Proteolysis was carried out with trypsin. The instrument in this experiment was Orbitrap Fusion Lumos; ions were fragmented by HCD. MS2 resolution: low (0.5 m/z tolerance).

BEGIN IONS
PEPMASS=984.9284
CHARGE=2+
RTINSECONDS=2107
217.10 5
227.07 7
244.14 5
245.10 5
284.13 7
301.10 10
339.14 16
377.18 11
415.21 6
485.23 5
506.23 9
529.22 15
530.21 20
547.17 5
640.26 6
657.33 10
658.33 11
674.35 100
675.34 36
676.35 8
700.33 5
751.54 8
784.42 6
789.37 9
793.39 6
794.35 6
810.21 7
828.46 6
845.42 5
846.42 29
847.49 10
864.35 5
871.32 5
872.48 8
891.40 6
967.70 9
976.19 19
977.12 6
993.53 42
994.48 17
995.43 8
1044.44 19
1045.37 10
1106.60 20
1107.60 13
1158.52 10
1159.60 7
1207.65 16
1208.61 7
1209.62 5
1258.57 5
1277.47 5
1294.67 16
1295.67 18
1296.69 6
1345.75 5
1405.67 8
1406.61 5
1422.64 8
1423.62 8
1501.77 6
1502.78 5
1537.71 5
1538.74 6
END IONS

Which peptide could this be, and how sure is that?
QGDMDQSTIFGDPAEMAR (prob. 0.98)

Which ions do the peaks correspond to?
284.13 (b3-NH3), 301.10 (b3), 377.18 (y3), 415.21 (b4-NH3), 506.23 (y4), 529.22 (b5-H2O), 530.21 (b5-NH3), 547.17 (b5), 657.33 (y6-NH3 or b6-H2O), 658.33 (b6-NH3), 674.35 (y6), 789.37 (y7), 828.46 (y8-H2O), 845.42 (b8-H2O), 846.42 (y8), 847.49 (y8 isotope), 976.19 (p-H2O^2+), 993.53 (y9), 994.48 (y9 isotope), 1106.60 (y10), 1107.60 (y10 isotope), 1207.65 (y11), 1208.61 (y11 isotope), 1277.47 (b12-H2O), 1294.67 (y12), 1295.67 (b12), 1296.69 (b12 isotope), 1405.67 (y13-NH3), 1406.61 (y13-NH3 isotope), 1422.64 (y13), 1423.62 (y13 isotope), 1537.71 (y14), 1538.74 (y14 isotope)

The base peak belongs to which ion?
At m/z 674.35 the ion is y6, which denotes the last 6 residues (PAEMAR), charge 1+.